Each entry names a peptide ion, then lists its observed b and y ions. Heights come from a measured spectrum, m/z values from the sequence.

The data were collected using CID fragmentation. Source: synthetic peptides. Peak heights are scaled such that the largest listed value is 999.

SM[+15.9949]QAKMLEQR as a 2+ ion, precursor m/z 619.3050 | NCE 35
235.075 100 b2
303.178 999 y2
363.133 200 b3
432.220 300 y3
434.170 300 b4
502.271 500 y8++
545.304 599 y4
562.265 200 b5
575.789 100 y9++
676.345 999 y5
693.306 200 b6
804.440 699 y6
806.390 100 b7
875.477 400 y7
935.432 699 b8
1003.535 300 y8

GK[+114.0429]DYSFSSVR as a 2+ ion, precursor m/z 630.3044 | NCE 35
274.187 40 y2
300.167 180 b2
361.219 120 y3
415.194 190 b3
448.251 290 y4
543.249 20 b9++
578.257 160 b4
595.320 300 y5
601.794 210 y9++
665.289 100 b5
682.352 539 y6
812.357 130 b6
845.415 549 y7
899.389 70 b7
960.442 999 y8
986.421 30 b8
1085.490 80 b9

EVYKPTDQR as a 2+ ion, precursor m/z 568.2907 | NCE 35
175.119 20 y1
229.118 40 b2
303.178 999 y2
372.704 60 y6++
392.182 40 b3
418.204 10 y3
454.235 120 y7++
503.769 80 y8++
519.252 30 y4
520.277 60 b4
616.305 889 y5
617.329 260 b5
718.377 10 b6
744.400 100 y6
833.404 969 b7
907.463 90 y7
961.463 10 b8

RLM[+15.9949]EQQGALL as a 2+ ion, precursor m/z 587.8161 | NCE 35
245.186 80 y2
373.245 10 y4
417.228 10 b3
465.727 200 b8++
501.303 20 y5
522.269 999 b9++
674.329 20 b5
802.388 40 b6
859.409 10 b7
930.446 260 b8
1043.530 20 b9

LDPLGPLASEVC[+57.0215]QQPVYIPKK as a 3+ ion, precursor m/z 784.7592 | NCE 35
496.277 77 b5
630.842 154 y10++
747.476 154 y6
929.001 461 y16++
957.511 615 y17++
1014.053 154 y18++
1062.580 999 y19++

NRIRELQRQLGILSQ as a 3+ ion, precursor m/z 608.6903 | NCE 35
234.108 545 y2
271.151 212 b2
335.193 242 b5++
347.193 91 y3
384.235 30 b3
391.735 61 b6++
455.764 303 b7++
457.775 30 y8++
460.277 30 y4
521.804 605 y9++
533.815 273 b8++
540.336 121 b4
578.346 30 y10++
597.844 999 b9++
630.382 30 y6
654.386 151 b10++
682.897 242 b11++
720.918 91 y12++
739.439 394 b12++
777.460 515 y13++
782.463 454 b6
795.981 848 b13++
839.497 333 b14++
914.542 30 y8
1155.684 121 y10

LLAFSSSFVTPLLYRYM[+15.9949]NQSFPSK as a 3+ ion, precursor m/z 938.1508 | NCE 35
298.213 40 b3
331.198 40 y3
445.281 30 b4
478.266 10 y4
532.313 30 b5
559.253 10 y9++
565.298 10 y5
619.345 30 b6
637.303 30 y10++
693.357 40 y6
706.377 40 b7
718.835 50 y11++
775.377 20 y12++
807.400 80 y7
831.919 40 y13++
848.477 80 b15++
853.445 70 b8
880.445 370 y14++
930.009 40 b16++
930.969 20 y15++
952.514 20 b9
954.435 20 y8
980.503 639 y16++
1003.526 40 b17++
1054.038 599 y17++
1060.548 70 b18++
1097.554 549 y18++
1117.498 20 y9
1124.577 30 b19++
1141.070 829 y19++
1150.614 30 b11
1168.093 90 b20++
1184.586 999 y20++
1241.627 20 b21++
1258.120 519 y21++
1263.698 30 b12
1273.599 30 y10
1293.639 729 y22++
1333.670 10 b23++
1350.181 20 y23++

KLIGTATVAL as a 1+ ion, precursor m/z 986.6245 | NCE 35
355.270 20 b3
412.292 50 b4
513.340 40 b5
584.377 120 b6
632.361 10 y7
685.424 110 b7
745.445 30 y8
784.493 999 b8
855.530 559 b9
858.529 20 y9

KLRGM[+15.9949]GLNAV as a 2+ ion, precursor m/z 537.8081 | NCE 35
189.123 30 y2
303.166 30 y3
386.729 60 b7++
398.287 80 b3
416.250 10 y4
417.219 10 y8++
443.750 559 b8++
455.309 20 b4
473.272 20 y5
479.269 999 b9++
602.344 50 b5
659.366 30 b6
677.329 30 y7
772.450 200 b7
833.430 60 y8
886.493 50 b8
946.514 90 y9
957.530 20 b9